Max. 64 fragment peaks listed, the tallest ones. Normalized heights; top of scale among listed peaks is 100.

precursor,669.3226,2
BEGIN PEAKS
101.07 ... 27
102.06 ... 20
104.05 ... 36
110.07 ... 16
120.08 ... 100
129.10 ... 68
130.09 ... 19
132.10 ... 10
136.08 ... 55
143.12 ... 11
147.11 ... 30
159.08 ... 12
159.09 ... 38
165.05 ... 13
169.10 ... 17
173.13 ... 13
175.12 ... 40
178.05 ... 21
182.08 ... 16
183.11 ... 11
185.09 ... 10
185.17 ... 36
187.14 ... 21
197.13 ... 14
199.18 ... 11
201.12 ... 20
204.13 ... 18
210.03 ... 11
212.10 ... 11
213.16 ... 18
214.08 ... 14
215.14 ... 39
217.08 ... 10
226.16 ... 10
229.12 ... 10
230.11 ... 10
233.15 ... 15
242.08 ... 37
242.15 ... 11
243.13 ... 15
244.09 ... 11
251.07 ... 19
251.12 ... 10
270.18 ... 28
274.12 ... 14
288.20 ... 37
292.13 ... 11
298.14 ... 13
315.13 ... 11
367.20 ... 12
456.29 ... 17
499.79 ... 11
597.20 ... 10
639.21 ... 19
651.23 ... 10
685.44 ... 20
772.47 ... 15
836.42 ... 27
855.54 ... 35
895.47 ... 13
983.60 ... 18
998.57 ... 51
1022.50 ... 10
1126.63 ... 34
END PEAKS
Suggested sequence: VTDWPKEDYGK
Chance of being right: 0.99
Formula: C61H88N14O20
Calculated mass: 1336.6299 Da
Share of listed intensity explained: 26%
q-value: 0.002
Neutral mass: 1336.631 Da
Fragment matches:
147.11 y1
204.13 y2
367.20 y3
836.42 y7
1022.50 y8
201.12 b2
129.10 y1-H2O
130.09 y1-NH3
183.11 b2-H2O
298.14 b3-H2O
173.13 a2
102.06 E immonium
136.08 Y immonium
159.09 W immonium

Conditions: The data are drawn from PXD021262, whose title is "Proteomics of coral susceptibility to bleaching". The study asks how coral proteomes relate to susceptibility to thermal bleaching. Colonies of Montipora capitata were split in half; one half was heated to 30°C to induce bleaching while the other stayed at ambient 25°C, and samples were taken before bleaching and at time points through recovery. Digestion was done with trypsin. Which instrument and fragmentation? Q Exactive and HCD.